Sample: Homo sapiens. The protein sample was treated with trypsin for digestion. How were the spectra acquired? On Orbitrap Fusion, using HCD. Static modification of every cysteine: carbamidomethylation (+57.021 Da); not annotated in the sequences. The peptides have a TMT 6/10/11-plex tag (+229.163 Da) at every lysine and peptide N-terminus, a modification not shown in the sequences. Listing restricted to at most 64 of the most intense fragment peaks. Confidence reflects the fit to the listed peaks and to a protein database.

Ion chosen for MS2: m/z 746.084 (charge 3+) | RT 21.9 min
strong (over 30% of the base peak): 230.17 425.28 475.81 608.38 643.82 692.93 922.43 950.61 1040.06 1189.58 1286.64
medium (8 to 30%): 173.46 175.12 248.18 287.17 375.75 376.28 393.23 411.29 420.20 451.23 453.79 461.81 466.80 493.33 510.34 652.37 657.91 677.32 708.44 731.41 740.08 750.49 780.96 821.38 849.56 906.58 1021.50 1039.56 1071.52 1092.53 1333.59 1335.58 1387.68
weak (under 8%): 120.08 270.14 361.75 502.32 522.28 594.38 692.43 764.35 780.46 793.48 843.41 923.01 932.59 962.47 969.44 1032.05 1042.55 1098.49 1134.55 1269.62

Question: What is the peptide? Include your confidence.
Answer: YKVTPPAVTGSPEFER
Match probability: 99%

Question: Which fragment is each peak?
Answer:
m/z 120.08: immonium F
m/z 175.12: y1
m/z 230.17: tag ion
m/z 375.75: b2++
m/z 393.23: b1
m/z 425.28: b3++
m/z 451.23: y3
m/z 466.80: b4-H2O++
m/z 475.81: b4++
m/z 608.38: b7++
m/z 643.82: y12++
m/z 657.91: b8++
m/z 677.32: y5
m/z 708.44: b9++
m/z 740.08: parent-H2O+++
m/z 750.49: b2
m/z 764.35: y6
m/z 780.46: b11++
m/z 821.38: y7
m/z 849.56: b3
m/z 922.43: y8
m/z 932.59: b4-H2O
m/z 950.61: b4
m/z 1021.50: y9
m/z 1092.53: y10
m/z 1189.58: y11
m/z 1286.64: y12
m/z 1387.68: y13